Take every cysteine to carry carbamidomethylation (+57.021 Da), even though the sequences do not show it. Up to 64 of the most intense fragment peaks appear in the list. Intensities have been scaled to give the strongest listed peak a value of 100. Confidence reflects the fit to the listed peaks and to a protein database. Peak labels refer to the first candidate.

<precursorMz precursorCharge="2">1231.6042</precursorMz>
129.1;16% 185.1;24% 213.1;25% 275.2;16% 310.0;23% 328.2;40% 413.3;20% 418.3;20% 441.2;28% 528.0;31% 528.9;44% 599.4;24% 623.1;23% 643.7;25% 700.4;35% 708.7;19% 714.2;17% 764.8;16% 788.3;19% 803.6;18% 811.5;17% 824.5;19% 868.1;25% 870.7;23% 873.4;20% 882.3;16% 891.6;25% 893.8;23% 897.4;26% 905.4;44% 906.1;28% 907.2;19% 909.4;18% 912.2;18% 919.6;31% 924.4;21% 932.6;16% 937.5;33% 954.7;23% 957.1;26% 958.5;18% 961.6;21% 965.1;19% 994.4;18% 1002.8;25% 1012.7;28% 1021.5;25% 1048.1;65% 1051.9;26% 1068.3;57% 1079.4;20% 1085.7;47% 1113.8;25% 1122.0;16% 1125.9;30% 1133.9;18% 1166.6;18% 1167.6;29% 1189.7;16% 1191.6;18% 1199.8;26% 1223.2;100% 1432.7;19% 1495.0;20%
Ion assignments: 129.1 -> y1-H2O, 185.1 -> a2, 213.1 -> b2, 328.2 -> b3, 413.3 -> a4, 441.2 -> y3 or b4, 599.4 -> y5, 700.4 -> y6, 897.4 -> b8-H2O, 932.6 -> b16^2, 1068.3 -> y18^2, 1085.7 -> y9, 1432.7 -> y12
Sequence: IVDICEKGDSFIKEQTASMYK (prob. 99%)
Modified residues: only the fixed ones | Chemical formula: C107H172N26O36S2 | Monoisotopic mass: 2461.1869 Da | Mass error: +2.8 ppm | Matched intensity: 23% | Bonds covered: 6 of 20 | Taxon: Arabidopsis thaliana

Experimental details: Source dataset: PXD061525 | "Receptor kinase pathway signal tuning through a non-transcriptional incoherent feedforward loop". Organism(s): Arabidopsis thaliana. Recorded for this sample: treatment: mock; material: seedlings; time: 2 h treatment; extract: anti-GFP immunoprecipitate, MAKR5 gel band 60-100 kDa. Cleavage enzyme: trypsin. The instrument was Orbitrap Fusion. Fragment tolerance: 0.5 m/z.